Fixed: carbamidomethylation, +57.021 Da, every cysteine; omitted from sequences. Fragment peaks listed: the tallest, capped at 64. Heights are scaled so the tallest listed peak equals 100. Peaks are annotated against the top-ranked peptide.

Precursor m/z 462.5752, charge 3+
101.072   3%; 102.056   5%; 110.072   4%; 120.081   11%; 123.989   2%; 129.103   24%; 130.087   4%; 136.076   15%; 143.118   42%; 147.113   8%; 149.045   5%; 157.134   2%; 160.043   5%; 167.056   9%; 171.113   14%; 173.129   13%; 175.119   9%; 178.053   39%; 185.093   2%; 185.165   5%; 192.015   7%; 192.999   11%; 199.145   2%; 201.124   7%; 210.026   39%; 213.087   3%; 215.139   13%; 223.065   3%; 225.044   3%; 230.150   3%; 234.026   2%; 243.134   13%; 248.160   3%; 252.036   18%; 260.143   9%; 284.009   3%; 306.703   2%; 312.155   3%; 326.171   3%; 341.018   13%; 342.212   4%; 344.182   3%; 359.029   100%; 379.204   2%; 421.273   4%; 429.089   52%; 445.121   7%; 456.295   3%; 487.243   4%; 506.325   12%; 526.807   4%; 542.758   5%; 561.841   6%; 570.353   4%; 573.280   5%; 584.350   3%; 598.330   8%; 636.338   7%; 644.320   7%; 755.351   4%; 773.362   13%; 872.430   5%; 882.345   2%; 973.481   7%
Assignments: Imm-E 102.056; Imm-H 110.072; y1-H2O+ 129.103; y1-NH3+ 130.087; a2+ 143.118; y1+ 147.113; b2+ 171.113; y2-H2O+ 230.150; y2+ 248.160; internal IET-H2O 326.171; internal IET 344.182; y3+ 379.204; y9++ 487.243; y10-H2O++ 542.758; y5+ 573.280; y6+ 644.320; y7-H2O+ 755.351; y7+ 773.362; y8+ 872.430; y9+ 973.481
Proposed sequence: AVIETVEAGHMTK (0.99)
Modifications: none
Monoisotopic mass: 1384.7021 Da
Mass error: +1.2 ppm
Intensity explained: 25%
Bonds covered: 9 of 12
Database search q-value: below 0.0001
Observed mass: 1384.704 Da
Residues whose order the peaks leave open: A1-V2, I3-E4, G9-H10

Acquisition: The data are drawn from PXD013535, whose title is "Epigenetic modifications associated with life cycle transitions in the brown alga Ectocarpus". Taxonomy: Ectocarpus siliculosus. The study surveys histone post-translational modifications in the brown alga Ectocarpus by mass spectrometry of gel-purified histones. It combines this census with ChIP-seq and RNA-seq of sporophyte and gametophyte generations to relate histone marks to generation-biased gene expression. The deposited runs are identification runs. enzyme=trypsin. Data were collected with HCD fragmentation on Q Exactive HF-X.